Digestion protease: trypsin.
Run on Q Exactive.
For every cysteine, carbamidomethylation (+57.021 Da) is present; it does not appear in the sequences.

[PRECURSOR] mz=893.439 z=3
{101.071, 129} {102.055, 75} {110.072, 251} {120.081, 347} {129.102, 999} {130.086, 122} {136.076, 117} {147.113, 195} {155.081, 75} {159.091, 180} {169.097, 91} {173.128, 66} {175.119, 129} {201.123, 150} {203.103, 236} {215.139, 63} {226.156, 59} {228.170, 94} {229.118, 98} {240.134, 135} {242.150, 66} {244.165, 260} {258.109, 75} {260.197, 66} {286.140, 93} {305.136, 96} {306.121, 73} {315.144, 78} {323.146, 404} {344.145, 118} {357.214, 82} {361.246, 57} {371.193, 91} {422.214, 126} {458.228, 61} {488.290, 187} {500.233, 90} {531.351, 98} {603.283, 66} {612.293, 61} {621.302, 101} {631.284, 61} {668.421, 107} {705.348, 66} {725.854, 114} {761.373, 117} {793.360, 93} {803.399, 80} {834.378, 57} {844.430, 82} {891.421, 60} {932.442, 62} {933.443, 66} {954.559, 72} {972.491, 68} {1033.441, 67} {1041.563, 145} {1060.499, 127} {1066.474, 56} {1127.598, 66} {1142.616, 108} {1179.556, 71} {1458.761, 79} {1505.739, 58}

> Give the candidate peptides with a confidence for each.
VKEMDSLEQITDFTSGTQHGLTLK
Confidence: fairly high
Other candidates: none found

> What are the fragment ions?
147.113  y1
260.197  y2
361.246  y3
531.351  y5
1041.563  y10
1142.616  y11
228.170  b2
357.214  b3
603.283  b5
803.399  b7
932.442  b8
1060.499  b9
891.421  b16^2
129.102  y1-H2O
130.086  y1-NH3
323.146  int(QHG)
371.193  int(LEQ)
458.228  int(SLEQ)
101.071  immonium Q
102.055  immonium E
110.072  immonium H
120.081  immonium F
933.443  b8 13C

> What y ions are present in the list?
y1, y2, y3, y5, y10 and y11.

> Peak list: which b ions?
b2, b3, b5, b7, b8, b9 and b16.